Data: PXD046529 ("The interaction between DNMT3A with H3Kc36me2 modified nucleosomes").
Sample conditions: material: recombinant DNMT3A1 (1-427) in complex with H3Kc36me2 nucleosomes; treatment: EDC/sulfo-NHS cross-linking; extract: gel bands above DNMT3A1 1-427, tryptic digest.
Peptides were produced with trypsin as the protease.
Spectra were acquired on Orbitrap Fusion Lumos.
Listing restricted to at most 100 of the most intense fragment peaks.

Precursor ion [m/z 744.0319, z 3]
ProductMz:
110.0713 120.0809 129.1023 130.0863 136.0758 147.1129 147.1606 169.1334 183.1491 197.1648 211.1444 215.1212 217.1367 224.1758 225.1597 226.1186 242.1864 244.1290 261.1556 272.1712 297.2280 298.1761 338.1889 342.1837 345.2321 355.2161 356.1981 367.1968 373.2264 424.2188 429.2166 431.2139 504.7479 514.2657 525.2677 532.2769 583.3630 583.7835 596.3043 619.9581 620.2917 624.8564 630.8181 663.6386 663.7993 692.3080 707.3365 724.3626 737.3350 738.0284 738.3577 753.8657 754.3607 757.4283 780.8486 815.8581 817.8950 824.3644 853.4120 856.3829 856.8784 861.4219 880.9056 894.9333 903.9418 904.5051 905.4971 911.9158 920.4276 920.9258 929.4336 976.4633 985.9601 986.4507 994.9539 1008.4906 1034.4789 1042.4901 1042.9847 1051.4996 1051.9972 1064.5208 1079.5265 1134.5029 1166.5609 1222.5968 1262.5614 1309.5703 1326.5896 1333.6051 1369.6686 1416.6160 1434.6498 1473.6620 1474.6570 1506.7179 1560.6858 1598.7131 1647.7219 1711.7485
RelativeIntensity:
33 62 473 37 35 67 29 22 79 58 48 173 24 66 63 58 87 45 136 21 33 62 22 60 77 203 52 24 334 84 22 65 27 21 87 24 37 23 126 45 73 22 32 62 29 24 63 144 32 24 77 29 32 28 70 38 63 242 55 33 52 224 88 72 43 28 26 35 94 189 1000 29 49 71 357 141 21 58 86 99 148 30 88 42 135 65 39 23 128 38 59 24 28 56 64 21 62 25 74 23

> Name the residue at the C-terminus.
That is lysine (K).

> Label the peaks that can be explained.
147.1129: y1+ +K, 261.1556: y2+ +N, 424.2188: y3+ +Y, 525.2677: y4+ +T, 596.3043: y5+ +A, 724.3626: y6+ +Q, 861.4219: y7+ +H, 431.2139: y7++, 1008.4906: y8+ +F, 504.7479: y8++, 1079.5265: y9+ +A, 1166.5609: y10+ +S, 583.7835: y10++, 1326.5896: y11+ +C(+57.02), 663.7993: y11++, 1473.6620: y12+ +F, 737.3350: y12++, 1560.6858: y13+ +S, 780.8486: y13++, 1647.7219: y14+ +S, 824.3644: y14++, 880.9056: y15++ +L, 929.4336: y16++ +P, 619.9581: y16+++, 994.9539: y17++ +M, 663.6386: y17+++, 1051.4996: y18++ +L, 242.1864: b2+ +KL, 373.2264: b3+ +M, 583.3630: b5+ +PL, 757.4283: b7+ +SS, 904.5051: b8+ +F, 1064.5208: b9+ +C(+57.02), 1222.5968: b11+ +SA, 1369.6686: b12+ +F, 1506.7179: b13+ +H, 753.8657: b13++, 817.8950: b14++ +Q, 853.4120: b15++ +A, 903.9418: b16++ +T, 1042.4901: b18++ +YN, 129.1023: y1-H2O+, 130.0863: y1-NH3+, 244.1290: y2-NH3+, 707.3365: y6-NH3+, 1309.5703: y11-NH3+, 815.8581: y14-NH3++, 920.4276: y16-H2O++, 920.9258: y16-NH3++, 1042.9847: y18-NH3++, 224.1758: b2-H2O+, 225.1597: b2-NH3+, 355.2161: b3-H2O+, 356.1981: b3-NH3+, 894.9333: b16-H2O++, 976.4633: b17-H2O++, 345.2321: a3+, 738.0284: p-H2O+++, 738.3577: p-NH3+++, 183.1491: internal PL-CO, 211.1444: internal PL, 298.1761: internal PLS, 342.1837: internal LMP, 429.2166: internal MPLS, 532.2769: internal PLSSF, 692.3080: internal PLSSFC(+57.02), 110.0713: imm. H, 120.0809: imm. F, 136.0758: imm. Y, 620.2917: y16+++ M+1, 754.3607: b13++ M+1, 1051.9972: y18++ M+1, 1474.6570: y12+ M+1

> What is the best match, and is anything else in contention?
KLMPLSSFC(+57.02)SAFHQATYNK (99%)